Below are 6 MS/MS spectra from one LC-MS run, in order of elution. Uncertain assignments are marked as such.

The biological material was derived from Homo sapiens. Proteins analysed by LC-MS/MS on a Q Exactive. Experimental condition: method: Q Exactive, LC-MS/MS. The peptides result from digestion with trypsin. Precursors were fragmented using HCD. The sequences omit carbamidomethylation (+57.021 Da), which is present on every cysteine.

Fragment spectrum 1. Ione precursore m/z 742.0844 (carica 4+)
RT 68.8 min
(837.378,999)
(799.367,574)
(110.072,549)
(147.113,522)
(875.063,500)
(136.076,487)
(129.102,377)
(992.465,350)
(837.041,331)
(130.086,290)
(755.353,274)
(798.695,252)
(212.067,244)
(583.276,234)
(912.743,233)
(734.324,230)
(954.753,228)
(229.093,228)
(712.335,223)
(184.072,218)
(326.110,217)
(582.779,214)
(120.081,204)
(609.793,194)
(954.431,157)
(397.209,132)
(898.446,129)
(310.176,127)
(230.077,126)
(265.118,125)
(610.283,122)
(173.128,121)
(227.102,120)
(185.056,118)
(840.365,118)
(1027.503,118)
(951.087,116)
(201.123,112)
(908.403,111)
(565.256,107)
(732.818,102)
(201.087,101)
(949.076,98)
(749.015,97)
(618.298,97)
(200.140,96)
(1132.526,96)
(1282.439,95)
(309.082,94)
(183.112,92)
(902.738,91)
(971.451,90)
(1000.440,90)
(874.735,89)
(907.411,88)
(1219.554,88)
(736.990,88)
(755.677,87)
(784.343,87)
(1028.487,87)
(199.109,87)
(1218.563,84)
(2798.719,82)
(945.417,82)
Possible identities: {"NNNIDMEVERPSN[Deamidated]SEAHETDTAISYK": 0.90, "NNN[Deamidated]IDMEVERPSNSEAHETDTAISYK": 0.10}
Cleavages seen: 13 of 25
Protein's organism: Homo sapiens
Marked peaks (first sequence):
(837.378,999) (y22+++)
(799.367,574) (?)
(110.072,549) (immonium H)
(147.113,522) (y1)
(875.063,500) (y23+++)
(136.076,487) (immonium Y)
(129.102,377) (y1-H2O)
(992.465,350) (?)
(837.041,331) (?)
(130.086,290) (y1-NH3)
(755.353,274) (y20+++)
(798.695,252) (?)
(212.067,244) (b2-NH3)
(583.276,234) (y10++ M+1)
(912.743,233) (?)
(734.324,230) (?)
(954.753,228) (?)
(229.093,228) (b2)
(712.335,223) (y19+++)
(184.072,218) (?)
(326.110,217) (b3-NH3)
(582.779,214) (y10++)
(120.081,204) (?)
(609.793,194) (y11-NH3++)
(954.431,157) (?)
(397.209,132) (y3)
(898.446,129) (y8)
(310.176,127) (y2)
(230.077,126) (?)
(265.118,125) (?)
(610.283,122) (?)
(173.128,121) (internal IS-CO)
(227.102,120) (?)
(185.056,118) (?)
(840.365,118) (?)
(1027.503,118) (y9)
(951.087,116) (y25+++)
(201.123,112) (internal IS)
(908.403,111) (?)
(565.256,107) (?)
(732.818,102) (?)
(201.087,101) (internal EA)
(949.076,98) (?)
(749.015,97) (?)
(618.298,97) (y11++)
(200.140,96) (?)
(1132.526,96) (y20++)
(1282.439,95) (?)
(309.082,94) (?)
(183.112,92) (internal IS-H2O)
(902.738,91) (?)
(971.451,90) (?)
(1000.440,90) (?)
(874.735,89) (?)
(907.411,88) (?)
(1219.554,88) (?)
(736.990,88) (?)
(755.677,87) (?)
(784.343,87) (?)
(1028.487,87) (?)
(199.109,87) (y3++)
(1218.563,84) (y11-NH3)
(2798.719,82) (?)
(945.417,82) (y17-NH3++)

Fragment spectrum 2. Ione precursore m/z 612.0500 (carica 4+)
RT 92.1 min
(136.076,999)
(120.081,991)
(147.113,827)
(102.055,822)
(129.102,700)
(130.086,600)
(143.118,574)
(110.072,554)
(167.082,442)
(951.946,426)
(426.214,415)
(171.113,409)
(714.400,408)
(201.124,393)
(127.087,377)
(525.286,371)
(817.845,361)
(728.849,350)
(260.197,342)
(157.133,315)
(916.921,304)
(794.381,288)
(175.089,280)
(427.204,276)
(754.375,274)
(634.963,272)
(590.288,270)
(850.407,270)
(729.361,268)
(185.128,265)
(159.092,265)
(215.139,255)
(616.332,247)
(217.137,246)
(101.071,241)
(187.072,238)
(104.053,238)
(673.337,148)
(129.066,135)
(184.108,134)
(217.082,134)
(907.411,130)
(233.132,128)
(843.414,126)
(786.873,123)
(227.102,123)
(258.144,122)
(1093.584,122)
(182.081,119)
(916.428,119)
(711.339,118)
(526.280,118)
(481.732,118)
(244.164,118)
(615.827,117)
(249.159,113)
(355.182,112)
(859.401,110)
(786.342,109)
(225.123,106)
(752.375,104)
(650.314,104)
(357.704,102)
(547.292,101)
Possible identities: {"QMIAVADENQN[Deamidated]HHLEPEEVLK": 0.80, "QMIAVADEN[Deamidated]QNHHLEPEEVLK": 0.15, "QMIAVADENQ[Deamidated]NHHLEPEEVLK": 0.05}
Protein's organism: Homo sapiens
Marked peaks (first sequence):
(136.076,999) (?)
(120.081,991) (?)
(147.113,827) (y1)
(102.055,822) (immonium E)
(129.102,700) (y1-H2O)
(130.086,600) (y1-NH3)
(143.118,574) (?)
(110.072,554) (immonium H)
(167.082,442) (?)
(951.946,426) (y16++)
(426.214,415) (b4-H2O)
(171.113,409) (?)
(714.400,408) (y6)
(201.124,393) (?)
(127.087,377) (?)
(525.286,371) (b5-H2O)
(817.845,361) (?)
(728.849,350) (y12-NH3++)
(260.197,342) (y2)
(157.133,315) (?)
(916.921,304) (?)
(794.381,288) (y13++)
(175.089,280) (?)
(427.204,276) (b4-NH3)
(754.375,274) (?)
(634.963,272) (y16+++)
(590.288,270) (?)
(850.407,270) (y14-NH3++)
(729.361,268) (b7)
(185.128,265) (?)
(159.092,265) (?)
(215.139,255) (?)
(616.332,247) (?)
(217.137,246) (?)
(101.071,241) (a1)
(187.072,238) (?)
(104.053,238) (immonium M)
(673.337,148) (y11++)
(129.066,135) (?)
(184.108,134) (?)
(217.082,134) (?)
(907.411,130) (y15-H2O++)
(233.132,128) (?)
(843.414,126) (?)
(786.873,123) (?)
(227.102,123) (?)
(258.144,122) (?)
(1093.584,122) (y9)
(182.081,119) (?)
(916.428,119) (y15++)
(711.339,118) (b7-H2O)
(526.280,118) (?)
(481.732,118) (?)
(244.164,118) (?)
(615.827,117) (y10++)
(249.159,113) (?)
(355.182,112) (b3-H2O)
(859.401,110) (?)
(786.342,109) (?)
(225.123,106) (?)
(752.375,104) (?)
(650.314,104) (?)
(357.704,102) (y6++)
(547.292,101) (y9++)

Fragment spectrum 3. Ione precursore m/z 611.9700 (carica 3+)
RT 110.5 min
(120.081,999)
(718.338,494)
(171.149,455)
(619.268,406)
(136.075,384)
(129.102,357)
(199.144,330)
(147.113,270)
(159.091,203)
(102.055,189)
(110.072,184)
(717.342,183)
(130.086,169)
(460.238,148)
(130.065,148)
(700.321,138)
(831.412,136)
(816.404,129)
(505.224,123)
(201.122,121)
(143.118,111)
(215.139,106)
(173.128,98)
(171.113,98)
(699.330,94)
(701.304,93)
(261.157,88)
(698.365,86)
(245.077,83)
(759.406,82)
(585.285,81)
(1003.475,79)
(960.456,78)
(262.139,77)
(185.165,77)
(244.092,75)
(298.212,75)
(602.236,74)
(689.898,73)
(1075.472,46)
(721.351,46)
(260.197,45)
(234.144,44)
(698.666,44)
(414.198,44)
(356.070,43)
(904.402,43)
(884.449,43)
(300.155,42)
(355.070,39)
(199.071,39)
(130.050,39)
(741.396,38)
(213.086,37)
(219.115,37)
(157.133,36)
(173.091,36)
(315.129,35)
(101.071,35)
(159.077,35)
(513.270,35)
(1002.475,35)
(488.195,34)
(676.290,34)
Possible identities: {"VVVAENFDEIVNNEN[Deamidated]K": 0.90, "VVVAENFDEIVNN[Deamidated]ENK": 0.10}
Cleavages seen: 10 of 15
Protein's organism: Homo sapiens
Marked peaks (first sequence):
(120.081,999) (immonium F)
(718.338,494) (y6)
(171.149,455) (a2)
(619.268,406) (y5)
(136.075,384) (?)
(129.102,357) (y1-H2O)
(199.144,330) (b2)
(147.113,270) (y1)
(159.091,203) (?)
(102.055,189) (immonium E)
(110.072,184) (?)
(717.342,183) (?)
(130.086,169) (y1-NH3)
(460.238,148) (?)
(130.065,148) (?)
(700.321,138) (y6-H2O)
(831.412,136) (y7)
(816.404,129) (?)
(505.224,123) (y4)
(201.122,121) (?)
(143.118,111) (internal VA-CO)
(215.139,106) (?)
(173.128,98) (?)
(171.113,98) (internal VA)
(699.330,94) (?)
(701.304,93) (y6-NH3)
(261.157,88) (?)
(698.365,86) (?)
(245.077,83) (internal DE)
(759.406,82) (b7)
(585.285,81) (?)
(1003.475,79) (b9)
(960.456,78) (y8)
(262.139,77) (y2)
(185.165,77) (?)
(244.092,75) (internal EN)
(298.212,75) (b3)
(602.236,74) (y5-NH3)
(689.898,73) (?)
(1075.472,46) (y9)
(721.351,46) (?)
(260.197,45) (?)
(234.144,44) (?)
(698.666,44) (?)
(414.198,44) (internal VAEN)
(356.070,43) (?)
(904.402,43) (?)
(884.449,43) (?)
(300.155,42) (internal VAE)
(355.070,39) (?)
(199.071,39) (?)
(130.050,39) (?)
(741.396,38) (b7-H2O)
(213.086,37) (?)
(219.115,37) (?)
(157.133,36) (?)
(173.091,36) (?)
(315.129,35) (internal AEN)
(101.071,35) (?)
(159.077,35) (?)
(513.270,35) (?)
(1002.475,35) (?)
(488.195,34) (y4-NH3)
(676.290,34) (?)

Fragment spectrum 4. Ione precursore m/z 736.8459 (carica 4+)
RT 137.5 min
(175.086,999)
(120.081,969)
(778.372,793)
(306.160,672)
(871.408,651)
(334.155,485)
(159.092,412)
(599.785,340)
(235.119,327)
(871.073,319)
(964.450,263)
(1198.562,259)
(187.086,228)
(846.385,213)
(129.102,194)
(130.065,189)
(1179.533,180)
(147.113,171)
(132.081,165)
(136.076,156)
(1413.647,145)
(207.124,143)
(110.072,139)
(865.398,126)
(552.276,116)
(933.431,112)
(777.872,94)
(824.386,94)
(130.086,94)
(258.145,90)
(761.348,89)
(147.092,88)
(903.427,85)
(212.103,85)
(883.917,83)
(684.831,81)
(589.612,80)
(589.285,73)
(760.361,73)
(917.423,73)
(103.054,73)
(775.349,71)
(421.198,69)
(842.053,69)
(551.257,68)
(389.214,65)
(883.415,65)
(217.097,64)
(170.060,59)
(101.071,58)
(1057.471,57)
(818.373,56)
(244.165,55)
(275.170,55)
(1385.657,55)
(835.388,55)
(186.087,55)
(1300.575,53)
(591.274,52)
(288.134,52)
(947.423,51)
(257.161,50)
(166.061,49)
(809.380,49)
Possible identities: {"FWANFARN[Deamidated]GNPNGEGLPHWPEYNQK": 0.65, "FWANFARNGN[Deamidated]PNGEGLPHWPEYNQK": 0.15, "FWAN[Deamidated]FARNGNPNGEGLPHWPEYNQK": 0.10}
Protein's organism: Homo sapiens
Marked peaks (first sequence):
(175.086,999) (?)
(120.081,969) (immonium F)
(778.372,793) (y6)
(306.160,672) (a2)
(871.408,651) (y23+++ M+1)
(334.155,485) (b2)
(159.092,412) (immonium W)
(599.785,340) (y9++)
(235.119,327) (internal PH)
(871.073,319) (y23+++)
(964.450,263) (y7)
(1198.562,259) (y9)
(187.086,228) (?)
(846.385,213) (?)
(129.102,194) (y1-H2O)
(130.065,189) (?)
(1179.533,180) (b10)
(147.113,171) (y1)
(132.081,165) (?)
(136.076,156) (immonium Y)
(1413.647,145) (?)
(207.124,143) (internal PH-CO)
(110.072,139) (immonium H)
(865.398,126) (?)
(552.276,116) (y4)
(933.431,112) (?)
(777.872,94) (y13++)
(824.386,94) (?)
(130.086,94) (y1-NH3)
(258.145,90) (y2-NH3)
(761.348,89) (y6-NH3)
(147.092,88) (?)
(903.427,85) (?)
(212.103,85) (internal NP)
(883.917,83) (y15++ M+1)
(684.831,81) (y11++)
(589.612,80) (?)
(589.285,73) (y15+++)
(760.361,73) (y20+++)
(917.423,73) (?)
(103.054,73) (?)
(775.349,71) (?)
(421.198,69) (internal PHW)
(842.053,69) (?)
(551.257,68) (y8++)
(389.214,65) (y3)
(883.415,65) (y15++)
(217.097,64) (?)
(170.060,59) (?)
(101.071,58) (immonium Q)
(1057.471,57) (?)
(818.373,56) (?)
(244.165,55) (?)
(275.170,55) (y2)
(1385.657,55) (?)
(835.388,55) (?)
(186.087,55) (internal AN)
(1300.575,53) (?)
(591.274,52) (y9-NH3++)
(288.134,52) (?)
(947.423,51) (y7-NH3)
(257.161,50) (y2-H2O)
(166.061,49) (?)
(809.380,49) (y21+++)

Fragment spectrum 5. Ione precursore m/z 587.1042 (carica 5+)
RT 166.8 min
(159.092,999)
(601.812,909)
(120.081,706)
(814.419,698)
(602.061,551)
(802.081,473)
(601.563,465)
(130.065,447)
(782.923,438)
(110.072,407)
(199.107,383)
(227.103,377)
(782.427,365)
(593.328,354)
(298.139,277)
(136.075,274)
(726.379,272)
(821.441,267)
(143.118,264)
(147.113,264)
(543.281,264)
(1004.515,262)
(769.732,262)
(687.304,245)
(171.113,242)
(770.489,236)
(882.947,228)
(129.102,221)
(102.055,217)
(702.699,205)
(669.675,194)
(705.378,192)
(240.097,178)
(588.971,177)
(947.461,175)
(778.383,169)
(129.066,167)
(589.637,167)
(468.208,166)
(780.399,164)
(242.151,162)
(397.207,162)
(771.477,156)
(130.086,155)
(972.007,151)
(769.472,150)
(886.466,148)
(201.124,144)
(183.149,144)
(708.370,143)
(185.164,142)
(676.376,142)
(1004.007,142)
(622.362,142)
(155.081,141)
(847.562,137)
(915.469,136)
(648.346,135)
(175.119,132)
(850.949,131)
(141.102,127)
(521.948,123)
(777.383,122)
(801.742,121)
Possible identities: {"AGLWTPEAVIEHPDAVRQLHM[Oxidation]EFLR": 0.90}
Cleavages seen: 11 of 24
Protein's organism: Homo sapiens
Marked peaks:
(159.092,999) (immonium W)
(601.812,909) (?)
(120.081,706) (immonium F)
(814.419,698) (y13++)
(602.061,551) (?)
(802.081,473) (?)
(601.563,465) (?)
(130.065,447) (?)
(782.923,438) (?)
(110.072,407) (immonium H)
(199.107,383) (?)
(227.103,377) (?)
(782.427,365) (?)
(593.328,354) (?)
(298.139,277) (internal PEA)
(136.075,274) (?)
(726.379,272) (y18+++)
(821.441,267) (?)
(143.118,264) (?)
(147.113,264) (?)
(543.281,264) (y13+++)
(1004.515,262) (y16++ M+1)
(769.732,262) (?)
(687.304,245) (?)
(171.113,242) (?)
(770.489,236) (?)
(882.947,228) (y14++)
(129.102,221) (?)
(102.055,217) (immonium E)
(702.699,205) (y17+++)
(669.675,194) (y16+++)
(705.378,192) (?)
(240.097,178) (?)
(588.971,177) (y14+++)
(947.461,175) (y15++)
(778.383,169) (?)
(129.066,167) (b2)
(589.637,167) (?)
(468.208,166) (?)
(780.399,164) (?)
(242.151,162) (b3)
(397.207,162) (internal PEAV)
(771.477,156) (?)
(130.086,155) (?)
(972.007,151) (y16-CH4SO++)
(769.472,150) (?)
(886.466,148) (?)
(201.124,144) (?)
(183.149,144) (?)
(708.370,143) (y11++)
(185.164,142) (?)
(676.376,142) (y11-CH4SO++)
(1004.007,142) (y16++)
(622.362,142) (?)
(155.081,141) (?)
(847.562,137) (?)
(915.469,136) (y15-CH4SO++)
(648.346,135) (?)
(175.119,132) (y1)
(850.949,131) (y14-CH4SO++)
(141.102,127) (?)
(521.948,123) (?)
(777.383,122) (?)
(801.742,121) (y20+++)

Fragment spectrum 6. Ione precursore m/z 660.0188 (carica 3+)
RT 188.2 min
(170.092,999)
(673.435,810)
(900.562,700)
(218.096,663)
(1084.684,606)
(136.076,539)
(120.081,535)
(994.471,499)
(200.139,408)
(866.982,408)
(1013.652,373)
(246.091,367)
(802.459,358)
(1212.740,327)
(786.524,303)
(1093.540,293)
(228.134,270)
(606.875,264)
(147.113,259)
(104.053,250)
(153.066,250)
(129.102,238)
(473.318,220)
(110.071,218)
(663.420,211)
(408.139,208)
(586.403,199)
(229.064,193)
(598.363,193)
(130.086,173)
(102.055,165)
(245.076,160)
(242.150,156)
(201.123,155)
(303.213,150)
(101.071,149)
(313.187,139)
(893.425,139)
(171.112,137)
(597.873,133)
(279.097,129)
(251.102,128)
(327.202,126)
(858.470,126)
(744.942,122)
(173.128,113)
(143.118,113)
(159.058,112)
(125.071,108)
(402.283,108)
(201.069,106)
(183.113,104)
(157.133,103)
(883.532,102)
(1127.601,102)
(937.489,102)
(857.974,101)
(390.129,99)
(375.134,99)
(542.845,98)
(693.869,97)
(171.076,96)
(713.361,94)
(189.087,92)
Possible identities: {"NMEDYLQALNISLAVRK": 0.99}
Cleavages seen: 15 of 16
Protein's organism: Homo sapiens
Marked peaks:
(170.092,999) (?)
(673.435,810) (y6)
(900.562,700) (y8)
(218.096,663) (a2)
(1084.684,606) (y10)
(136.076,539) (immonium Y)
(120.081,535) (?)
(994.471,499) (?)
(200.139,408) (internal LN-CO)
(866.982,408) (y15++)
(1013.652,373) (y9)
(246.091,367) (b2)
(802.459,358) (y14++)
(1212.740,327) (y11)
(786.524,303) (y7)
(1093.540,293) (?)
(228.134,270) (internal LN)
(606.875,264) (y11++)
(147.113,259) (y1)
(104.053,250) (immonium M)
(153.066,250) (?)
(129.102,238) (y1-H2O)
(473.318,220) (y4)
(110.071,218) (?)
(663.420,211) (y12++)
(408.139,208) (internal EDY)
(586.403,199) (y5)
(229.064,193) (b2-NH3)
(598.363,193) (y11-NH3++)
(130.086,173) (y1-NH3)
(102.055,165) (immonium E)
(245.076,160) (internal ED)
(242.150,156) (internal LQ)
(201.123,155) (internal IS)
(303.213,150) (y2)
(101.071,149) (immonium Q)
(313.187,139) (internal LQA)
(893.425,139) (?)
(171.112,137) (internal AV)
(597.873,133) (y11-H2O++)
(279.097,129) (internal DY)
(251.102,128) (internal DY-CO)
(327.202,126) (?)
(858.470,126) (y15-NH3++)
(744.942,122) (y13++)
(173.128,113) (internal IS-CO)
(143.118,113) (internal AV-CO)
(159.058,112) (?)
(125.071,108) (?)
(402.283,108) (y3)
(201.069,106) (?)
(183.113,104) (internal IS-H2O)
(157.133,103) (?)
(883.532,102) (y8-NH3)
(1127.601,102) (?)
(937.489,102) (?)
(857.974,101) (y15-H2O++)
(390.129,99) (internal EDY-H2O)
(375.134,99) (b3)
(542.845,98) (y10++)
(693.869,97) (?)
(171.076,96) (?)
(713.361,94) (?)
(189.087,92) (?)